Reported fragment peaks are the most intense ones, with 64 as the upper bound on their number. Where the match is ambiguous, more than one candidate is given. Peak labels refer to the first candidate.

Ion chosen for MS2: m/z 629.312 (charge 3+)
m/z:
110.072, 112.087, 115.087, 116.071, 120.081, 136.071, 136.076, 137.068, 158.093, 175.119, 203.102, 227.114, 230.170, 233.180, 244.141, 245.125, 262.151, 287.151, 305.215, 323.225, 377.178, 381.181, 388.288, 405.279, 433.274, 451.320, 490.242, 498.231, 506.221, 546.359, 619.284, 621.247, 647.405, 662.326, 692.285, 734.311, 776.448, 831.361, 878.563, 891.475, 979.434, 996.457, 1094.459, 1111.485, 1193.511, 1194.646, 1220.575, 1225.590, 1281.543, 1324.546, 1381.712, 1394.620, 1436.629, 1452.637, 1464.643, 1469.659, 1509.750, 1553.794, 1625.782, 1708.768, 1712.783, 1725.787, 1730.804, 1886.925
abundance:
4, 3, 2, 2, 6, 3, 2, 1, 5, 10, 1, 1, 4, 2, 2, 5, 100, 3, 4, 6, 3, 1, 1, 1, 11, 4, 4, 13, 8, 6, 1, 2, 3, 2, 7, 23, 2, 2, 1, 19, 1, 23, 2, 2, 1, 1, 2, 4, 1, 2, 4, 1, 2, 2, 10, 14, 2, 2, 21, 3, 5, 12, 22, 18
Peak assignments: 175.119 y1, 262.151 y2, 377.178 y3, 506.221 y4, 621.247 y5, 692.285 y6, 498.231 y8²⁺, 433.274 b1, 546.359 b2, 647.405 b3, 776.448 b4, 891.475 b5, 1194.646 b7, 1509.750 b10, 158.093 y1-NH3, 244.141 y2-H2O, 245.125 y2-NH3, 831.361 y7-NH3, 1436.629 y12-NH3, 405.279 a1, 490.242 int. DFRA, 112.087 immonium R-NH3, 120.081 immonium F, 305.215 cleaved tag
Hits:
1. [TMTpro]-QLTEDFRADEDSR: 99%
Calculated mass: 1884.9138 Da
Intensity explained: 51%
Backbone bonds with an ion: 11 of 12
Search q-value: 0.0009
Protein match: Aspartate aminotransferase (GOT1, A0A9F2N4W2)
Species: Python bivittatus
Measured neutral mass: 1884.914 Da
Specificity: one end was not made by the enzyme
Residues the ladder does not order: F6-R7

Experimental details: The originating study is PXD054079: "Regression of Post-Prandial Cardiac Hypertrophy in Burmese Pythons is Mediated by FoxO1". Organism of origin: Python bivittatus. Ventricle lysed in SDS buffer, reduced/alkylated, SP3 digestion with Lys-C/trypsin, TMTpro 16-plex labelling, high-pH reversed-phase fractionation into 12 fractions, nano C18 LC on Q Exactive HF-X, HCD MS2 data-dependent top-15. The proteins underwent trypsin digestion. MS/MS acquired on Q Exactive HF-X. Fragment peaks have been charge-reduced to 1+ wherever their charge could be determined.